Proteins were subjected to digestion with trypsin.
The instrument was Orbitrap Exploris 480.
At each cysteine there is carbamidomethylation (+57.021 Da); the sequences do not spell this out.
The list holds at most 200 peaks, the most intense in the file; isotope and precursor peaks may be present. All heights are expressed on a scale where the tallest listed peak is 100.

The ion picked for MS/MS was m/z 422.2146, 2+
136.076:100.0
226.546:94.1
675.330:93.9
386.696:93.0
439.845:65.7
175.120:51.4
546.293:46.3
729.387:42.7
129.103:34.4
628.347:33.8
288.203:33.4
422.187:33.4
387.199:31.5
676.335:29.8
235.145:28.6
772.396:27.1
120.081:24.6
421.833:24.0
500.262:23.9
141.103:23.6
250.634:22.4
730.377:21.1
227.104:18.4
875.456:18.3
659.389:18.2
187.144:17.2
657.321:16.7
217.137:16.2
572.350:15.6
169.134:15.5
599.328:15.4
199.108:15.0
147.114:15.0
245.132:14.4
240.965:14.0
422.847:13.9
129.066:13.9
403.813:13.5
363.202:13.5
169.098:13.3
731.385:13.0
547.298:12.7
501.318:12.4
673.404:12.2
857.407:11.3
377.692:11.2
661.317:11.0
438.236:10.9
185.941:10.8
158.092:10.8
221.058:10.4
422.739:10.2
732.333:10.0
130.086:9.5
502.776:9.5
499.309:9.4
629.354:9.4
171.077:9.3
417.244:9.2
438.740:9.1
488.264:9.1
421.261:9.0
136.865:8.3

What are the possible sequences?
APEEEIR
Estimated probability: 0.98

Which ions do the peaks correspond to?
175.120 [y1], 288.203 [y2], 417.244 [y3], 546.293 [y4], 675.330 [y5], 772.396 [y6], 386.696 [y6^2], 169.098 [b2], 158.092 [y1-NH3], 657.321 [y5-H2O], 377.692 [y6-H2O^2], 141.103 [a2], 387.199 [y6^2 iso1], 547.298 [y4 iso1], 676.335 [y5 iso1]

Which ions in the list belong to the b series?
b2.